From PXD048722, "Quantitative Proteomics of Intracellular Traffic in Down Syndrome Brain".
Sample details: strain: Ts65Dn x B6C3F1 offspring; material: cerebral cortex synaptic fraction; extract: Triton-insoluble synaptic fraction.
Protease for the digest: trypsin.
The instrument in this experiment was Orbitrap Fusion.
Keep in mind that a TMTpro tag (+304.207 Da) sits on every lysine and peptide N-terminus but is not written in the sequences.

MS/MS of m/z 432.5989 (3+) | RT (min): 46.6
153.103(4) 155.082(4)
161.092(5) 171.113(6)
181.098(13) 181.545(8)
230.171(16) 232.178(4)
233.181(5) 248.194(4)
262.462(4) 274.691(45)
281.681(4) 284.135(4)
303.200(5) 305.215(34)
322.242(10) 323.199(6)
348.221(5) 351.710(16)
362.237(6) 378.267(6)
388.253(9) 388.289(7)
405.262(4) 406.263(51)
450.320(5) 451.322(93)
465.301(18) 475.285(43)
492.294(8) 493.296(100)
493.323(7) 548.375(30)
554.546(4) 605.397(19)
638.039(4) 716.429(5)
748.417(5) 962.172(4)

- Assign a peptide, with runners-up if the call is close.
  TSPTGPK
ID confidence: 0.95
Close rivals: none in contention

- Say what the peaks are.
  155.082 int(GP), 274.691 y2^2, 303.200 y3^2, 305.215 cleaved tag, 378.267 a1, 406.263 b1, 451.322 y1, 465.301 a2, 475.285 b2-18, 493.296 b2, 548.375 y2, 605.397 y3, 748.417 b5

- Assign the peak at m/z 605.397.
  What appears at m/z 605.397 is y3, namely the last 3 residues (GPK), charge 1+.

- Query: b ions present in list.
  b1, b2 and b5.

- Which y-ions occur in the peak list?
  y1, y2 and y3.